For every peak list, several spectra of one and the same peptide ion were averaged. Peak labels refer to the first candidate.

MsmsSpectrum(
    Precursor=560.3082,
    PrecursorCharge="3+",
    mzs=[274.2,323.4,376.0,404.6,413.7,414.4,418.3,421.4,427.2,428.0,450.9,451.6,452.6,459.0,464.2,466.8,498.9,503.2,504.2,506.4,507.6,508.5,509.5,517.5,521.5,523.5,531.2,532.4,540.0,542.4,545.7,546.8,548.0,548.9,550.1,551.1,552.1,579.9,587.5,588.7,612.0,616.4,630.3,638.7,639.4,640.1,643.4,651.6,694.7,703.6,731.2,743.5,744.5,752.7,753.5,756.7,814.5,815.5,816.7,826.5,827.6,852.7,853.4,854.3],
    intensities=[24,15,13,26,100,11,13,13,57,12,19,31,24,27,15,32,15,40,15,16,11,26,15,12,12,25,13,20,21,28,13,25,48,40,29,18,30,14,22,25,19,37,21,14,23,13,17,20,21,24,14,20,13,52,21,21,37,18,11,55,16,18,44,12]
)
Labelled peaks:
274.2 y2+
503.2 y4+
616.4 y5+
826.5 y7+
413.7 y7++
464.2 y8++
853.4 b5+
532.4 b7++
639.4 b9++
703.6 b10++
752.7 b11++
466.8 b6-H2O++
579.9 y10++ or b8-H2O++
504.2 y4+ M+1
827.6 y7+ M+1
854.3 b5+ M+1
Candidates, best first:
#1 [+304.2054]-ESC[+57.0215]ATPILTQVR - confident, 99%
Theoretical neutral mass: 1677.9027 Da | Stretches of unproven order: E1-A4, P6-I7

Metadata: Source organism: Arabidopsis thaliana. Peptides were fragmented with CID. Fragments were measured at unit resolution, so match them within 0.5 m/z.